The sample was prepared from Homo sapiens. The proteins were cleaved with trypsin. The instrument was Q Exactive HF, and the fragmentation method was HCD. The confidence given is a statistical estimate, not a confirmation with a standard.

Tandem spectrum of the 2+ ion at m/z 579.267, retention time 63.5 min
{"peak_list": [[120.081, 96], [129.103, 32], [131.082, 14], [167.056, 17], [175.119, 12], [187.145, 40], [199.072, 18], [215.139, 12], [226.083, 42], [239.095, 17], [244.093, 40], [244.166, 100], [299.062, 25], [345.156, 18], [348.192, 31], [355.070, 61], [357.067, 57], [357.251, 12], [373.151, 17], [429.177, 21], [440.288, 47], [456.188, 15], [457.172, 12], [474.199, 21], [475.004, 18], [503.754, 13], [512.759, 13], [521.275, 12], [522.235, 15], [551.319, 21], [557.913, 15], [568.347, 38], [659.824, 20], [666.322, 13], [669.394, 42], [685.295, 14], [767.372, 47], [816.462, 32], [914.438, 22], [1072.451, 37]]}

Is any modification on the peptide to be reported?
Yes. The peptide carries the following: phosphorylation on T6.

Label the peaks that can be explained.
y(2) at 244.166, y(3) at 357.251, y(5) at 666.322, y(6) at 767.372, y(7) at 914.438, b(2) at 244.093, y(1)-H2O at 129.103, y(4)-H3PO4 at 440.288, y(5)-H3PO4 at 568.347, y(6)-H3PO4 at 669.394, y(7)-H3PO4 at 816.462, b(2)-H2O at 226.083, b(3)-H2O at 373.151, b(4)-H2O at 474.199, imm(F) at 120.081

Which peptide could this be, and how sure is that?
{"ENFTQT(ph)LPK": "99%"}

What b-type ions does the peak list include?
b2.

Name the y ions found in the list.
y2, y3, y5, y6 and y7.

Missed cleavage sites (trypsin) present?
No.